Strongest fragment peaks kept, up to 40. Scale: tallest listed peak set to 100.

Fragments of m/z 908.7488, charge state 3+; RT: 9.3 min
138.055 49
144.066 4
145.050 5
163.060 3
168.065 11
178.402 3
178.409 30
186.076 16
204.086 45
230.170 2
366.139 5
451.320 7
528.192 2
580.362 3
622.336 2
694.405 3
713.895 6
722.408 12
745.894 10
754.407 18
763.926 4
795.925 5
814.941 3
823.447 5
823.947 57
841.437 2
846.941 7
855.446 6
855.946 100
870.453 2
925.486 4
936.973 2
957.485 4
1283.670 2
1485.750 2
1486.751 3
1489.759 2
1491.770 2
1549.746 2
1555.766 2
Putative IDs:
  [+304.2071]-N[+1216.4229]FTM[+15.9949]NEK[+304.2071] - 0.90
Chemical formula: C99[13C]14H184N14[15N]4O55S; Calculated mass: 2723.2226 Da; Error: +0.7 ppm; Cleavages seen: 4 of 6; Species: Homo sapiens; Measured neutral mass: 2723.225 Da; Stretches of unproven order: N1-T3
Annotation: 138.055 [HexNAc fragment], 144.066 [HexNAc fragment], 168.065 [HexNAc-2H2O], 186.076 [HexNAc-H2O], 204.086 [HexNAc], 366.139 [HexHexNAc], 451.320 [y1], 528.192 [Hex2HexNAc], 580.362 [y2], 694.405 [y3], 754.407 [Y0²⁺], 823.447 [y4-H2O], 841.437 [y4], 855.946 [Y1²⁺], 957.485 [Y2²⁺]

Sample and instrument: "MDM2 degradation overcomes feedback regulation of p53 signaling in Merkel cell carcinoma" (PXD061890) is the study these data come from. The sample was prepared from Homo sapiens. The digesting enzyme was trypsin. Acquisition: HCD on Orbitrap Fusion Lumos.